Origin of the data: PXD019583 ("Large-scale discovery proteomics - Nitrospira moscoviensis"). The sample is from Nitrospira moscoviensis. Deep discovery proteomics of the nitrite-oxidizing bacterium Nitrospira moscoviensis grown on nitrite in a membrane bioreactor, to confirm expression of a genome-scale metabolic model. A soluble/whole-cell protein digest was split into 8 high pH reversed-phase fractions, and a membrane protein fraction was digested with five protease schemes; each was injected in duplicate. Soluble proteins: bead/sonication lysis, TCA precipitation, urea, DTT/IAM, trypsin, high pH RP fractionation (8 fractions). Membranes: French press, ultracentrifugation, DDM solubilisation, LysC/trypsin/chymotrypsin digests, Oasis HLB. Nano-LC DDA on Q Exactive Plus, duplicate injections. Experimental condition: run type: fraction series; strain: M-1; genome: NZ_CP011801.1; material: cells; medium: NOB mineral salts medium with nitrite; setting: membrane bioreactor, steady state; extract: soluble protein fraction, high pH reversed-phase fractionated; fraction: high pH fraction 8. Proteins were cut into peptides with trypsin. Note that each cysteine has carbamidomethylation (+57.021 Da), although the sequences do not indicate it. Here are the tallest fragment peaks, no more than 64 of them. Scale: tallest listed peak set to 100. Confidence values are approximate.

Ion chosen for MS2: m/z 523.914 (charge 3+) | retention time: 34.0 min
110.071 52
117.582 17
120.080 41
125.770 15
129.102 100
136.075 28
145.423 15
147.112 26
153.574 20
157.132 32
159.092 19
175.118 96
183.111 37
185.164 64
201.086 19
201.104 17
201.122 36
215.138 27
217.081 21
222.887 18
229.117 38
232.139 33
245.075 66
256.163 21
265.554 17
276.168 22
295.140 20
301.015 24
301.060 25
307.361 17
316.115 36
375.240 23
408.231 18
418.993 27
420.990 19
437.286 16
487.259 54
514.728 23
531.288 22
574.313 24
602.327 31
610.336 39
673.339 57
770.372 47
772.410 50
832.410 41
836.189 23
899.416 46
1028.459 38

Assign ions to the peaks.
175.118: y1 +R, 610.336: y5, 770.372: y6 +C, 899.416: y7 +E, 1028.459: y8 +E, 514.728: y8(2+), 229.117: b2 +LD, 201.122: a2, 316.115: int(DEA), 110.071: Imm-H

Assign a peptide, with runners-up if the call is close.
LDEAIEECHNAIR
Confidence: 0.99

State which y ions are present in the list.
y1, y5, y6, y7 and y8.

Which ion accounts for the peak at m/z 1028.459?
The peak at m/z 1028.459 is y8: the last 8 residues (EECHNAIR), charge 1+.

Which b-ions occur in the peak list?
b2.